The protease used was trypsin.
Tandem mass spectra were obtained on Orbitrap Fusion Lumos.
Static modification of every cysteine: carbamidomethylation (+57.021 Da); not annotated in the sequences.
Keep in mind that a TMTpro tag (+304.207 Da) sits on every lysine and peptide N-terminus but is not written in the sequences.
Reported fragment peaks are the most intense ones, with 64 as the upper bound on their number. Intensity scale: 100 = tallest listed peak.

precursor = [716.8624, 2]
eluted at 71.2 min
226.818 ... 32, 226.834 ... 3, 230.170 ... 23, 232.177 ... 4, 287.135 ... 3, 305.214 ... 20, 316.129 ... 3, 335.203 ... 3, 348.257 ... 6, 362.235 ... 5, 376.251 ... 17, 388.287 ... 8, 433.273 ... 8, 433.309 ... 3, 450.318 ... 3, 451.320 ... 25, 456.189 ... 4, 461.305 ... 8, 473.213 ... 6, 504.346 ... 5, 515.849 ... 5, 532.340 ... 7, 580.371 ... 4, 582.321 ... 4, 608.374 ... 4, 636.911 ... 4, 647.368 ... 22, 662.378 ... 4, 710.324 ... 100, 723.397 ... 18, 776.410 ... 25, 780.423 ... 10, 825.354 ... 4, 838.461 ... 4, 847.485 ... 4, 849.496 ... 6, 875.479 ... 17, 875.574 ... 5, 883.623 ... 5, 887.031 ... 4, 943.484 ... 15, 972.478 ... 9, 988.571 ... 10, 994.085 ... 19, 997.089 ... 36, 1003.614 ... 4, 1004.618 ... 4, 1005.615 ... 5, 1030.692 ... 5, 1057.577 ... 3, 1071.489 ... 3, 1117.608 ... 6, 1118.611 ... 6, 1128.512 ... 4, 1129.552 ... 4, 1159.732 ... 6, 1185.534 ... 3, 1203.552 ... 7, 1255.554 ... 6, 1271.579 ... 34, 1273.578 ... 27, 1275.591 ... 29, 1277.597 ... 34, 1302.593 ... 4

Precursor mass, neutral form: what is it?
A neutral mass of 1431.710 Da follows from (m/z − 1.00728) × 2.

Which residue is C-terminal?
It is arginine (R).

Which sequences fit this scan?
GVFDGYWER (99%)

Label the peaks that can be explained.
mz,ion
287.135,y2-NH3
305.214,intact tag
362.235,b1
433.309,a2
461.305,b2
473.213,y3-NH3
580.371,a3
608.374,b3
710.324,y5
723.397,b4
780.423,b5
825.354,y6
943.484,b6
1071.489,y8
1129.552,b7
Likely also present: AGVDEVIEFKK (3+), giving b2 433.273, y1 451.320, b3 532.340, b4 647.368, b5 776.410, b6 875.479, y2 883.623, y3 1030.692, b8 1117.608, y4 1159.732